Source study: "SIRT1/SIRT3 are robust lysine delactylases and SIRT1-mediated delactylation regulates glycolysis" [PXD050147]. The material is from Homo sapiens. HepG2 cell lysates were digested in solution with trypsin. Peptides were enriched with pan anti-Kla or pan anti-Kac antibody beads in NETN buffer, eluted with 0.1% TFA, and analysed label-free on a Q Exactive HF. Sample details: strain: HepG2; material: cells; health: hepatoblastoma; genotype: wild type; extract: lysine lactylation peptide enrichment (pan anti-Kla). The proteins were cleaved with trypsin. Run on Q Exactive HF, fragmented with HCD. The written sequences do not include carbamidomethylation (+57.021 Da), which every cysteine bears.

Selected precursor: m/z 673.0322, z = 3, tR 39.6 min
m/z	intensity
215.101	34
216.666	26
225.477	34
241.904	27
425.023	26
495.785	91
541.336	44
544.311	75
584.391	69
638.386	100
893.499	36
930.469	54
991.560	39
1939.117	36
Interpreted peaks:
| m/z | ion |
|---|---|
| 541.336 | y(4) |
| 638.386 | y(5) +P |
| 893.499 | y(8) +PSA |
| 495.785 | y(9)++ +P |
| 544.311 | y(10)++ +P |
| 930.469 | b(9) |
Candidate: NKPGPYSSVPPPSAPPPK[+72.0211]K (prob. 0.25) / NKPGPYSSVPPPSAPPPKK[+72.0211] (prob. 0.10)
The peaks do not settle the modification site.
Precursor neutral mass: 2016.075 Da